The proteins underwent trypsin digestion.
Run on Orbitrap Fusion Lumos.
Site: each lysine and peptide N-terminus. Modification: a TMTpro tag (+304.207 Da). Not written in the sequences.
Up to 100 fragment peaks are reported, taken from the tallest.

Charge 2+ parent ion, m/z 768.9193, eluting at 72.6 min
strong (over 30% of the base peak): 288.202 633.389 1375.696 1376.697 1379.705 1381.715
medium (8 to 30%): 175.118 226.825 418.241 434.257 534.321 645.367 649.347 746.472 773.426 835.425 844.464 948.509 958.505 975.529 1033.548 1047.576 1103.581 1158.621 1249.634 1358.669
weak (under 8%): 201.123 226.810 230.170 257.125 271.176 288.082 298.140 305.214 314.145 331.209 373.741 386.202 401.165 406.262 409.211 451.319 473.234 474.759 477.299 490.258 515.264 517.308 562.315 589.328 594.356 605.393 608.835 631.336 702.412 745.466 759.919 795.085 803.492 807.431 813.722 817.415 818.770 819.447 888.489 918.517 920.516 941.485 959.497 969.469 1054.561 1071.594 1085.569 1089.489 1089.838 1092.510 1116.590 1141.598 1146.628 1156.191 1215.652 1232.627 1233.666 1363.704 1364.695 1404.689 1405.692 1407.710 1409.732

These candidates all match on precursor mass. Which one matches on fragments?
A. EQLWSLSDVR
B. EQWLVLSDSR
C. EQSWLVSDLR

Candidate C, EQSWLVSDLR. Ion types: b and y; matched: 7 for A, 5 for B and 15 for C.

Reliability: 99%
Identified fragments: 175.118 y1 | 271.176 y2-17 | 288.202 y2 | 305.214 whole tag | 386.202 y3-17 | 406.262 a1 | 434.257 b1 | 473.234 y4-17 | 490.258 y4 | 515.264 internal-QSWL | 534.321 a2 | 562.315 b2 | 589.328 y5 | 631.336 b3-18 | 649.347 b3 | 702.412 y6 | 759.919 p-18^2 | 807.431 a4 | 817.415 b4-18 | 835.425 b4 | 888.489 y7 | 920.516 a5 | 948.509 b5 | 958.505 y8-17 | 975.529 y8 | 1047.576 b6 | 1085.569 y9-18 | 1103.581 y9 | 1116.590 b7-18 | 1249.634 b8